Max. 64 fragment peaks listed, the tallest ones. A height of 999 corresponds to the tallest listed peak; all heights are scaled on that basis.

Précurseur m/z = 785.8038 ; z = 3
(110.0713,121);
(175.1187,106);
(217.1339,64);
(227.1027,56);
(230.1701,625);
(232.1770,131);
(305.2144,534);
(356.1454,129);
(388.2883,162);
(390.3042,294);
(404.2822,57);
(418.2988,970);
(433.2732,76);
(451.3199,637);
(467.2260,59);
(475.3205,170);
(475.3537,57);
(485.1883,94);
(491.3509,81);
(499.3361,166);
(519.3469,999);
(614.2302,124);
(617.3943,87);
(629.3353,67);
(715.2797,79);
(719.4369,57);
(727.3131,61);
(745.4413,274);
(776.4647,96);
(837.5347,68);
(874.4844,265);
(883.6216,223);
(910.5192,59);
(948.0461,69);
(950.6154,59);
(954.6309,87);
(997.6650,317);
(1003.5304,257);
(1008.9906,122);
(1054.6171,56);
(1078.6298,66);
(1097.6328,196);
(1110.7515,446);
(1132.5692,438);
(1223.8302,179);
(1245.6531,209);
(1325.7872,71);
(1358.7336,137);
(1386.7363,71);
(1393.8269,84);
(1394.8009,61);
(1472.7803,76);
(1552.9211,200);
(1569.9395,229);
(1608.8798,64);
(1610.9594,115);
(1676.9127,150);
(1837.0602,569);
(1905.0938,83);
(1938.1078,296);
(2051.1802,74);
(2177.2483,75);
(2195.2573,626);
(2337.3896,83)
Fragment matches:
451.3199: y1 +K(+304.21)
883.6216: y2 +K(+304.21)
997.6650: y3 +N
499.3361: y3(2+)
1110.7515: y4 +L
1223.8302: y5 +I
1610.9594: y8 +EEE
1837.0602: y10 +PE
1938.1078: y11 +T
418.2988: b1 +(+304.21)-L
519.3469: b2 +T
745.4413: b4 +PE
874.4844: b5 +E
1003.5304: b6 +E
1132.5692: b7 +E
1245.6531: b8 +I
1358.7336: b9 +L
1472.7803: b10 +N
1905.0938: b11 +K(+304.21)
910.5192: y10-17(2+)
390.3042: a1
491.3509: a2
227.1027: PE internal
356.1454: PEE internal
485.1883: PEEE internal
614.2302: PEEEE internal
727.3131: PEEEEI internal
305.2144: tag ion
Peptide candidates: {"(+304.21)-LTPEEEEILNK(+304.21)K(+304.21)": 0.99}
Molecular formula: C87[13C]21H182N18[15N]6O32
Monoisotopic mass: 2354.3879 Da
Precursor error: +0.7 ppm
Share of listed intensity explained: 64%
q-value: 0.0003
Protein match: Small ribosomal subunit protein eS8 (Rps8, P62242)
Residues the ladder does not order: P3-E4

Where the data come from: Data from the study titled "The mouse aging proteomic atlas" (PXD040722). organism=Mus musculus. Sample conditions: strain: C57BL/6J; genotype: wild type; mixed in run: ages 6, 15, 24 and 30 months. Protein digestion was performed with trypsin. Which instrument? Orbitrap Fusion Lumos.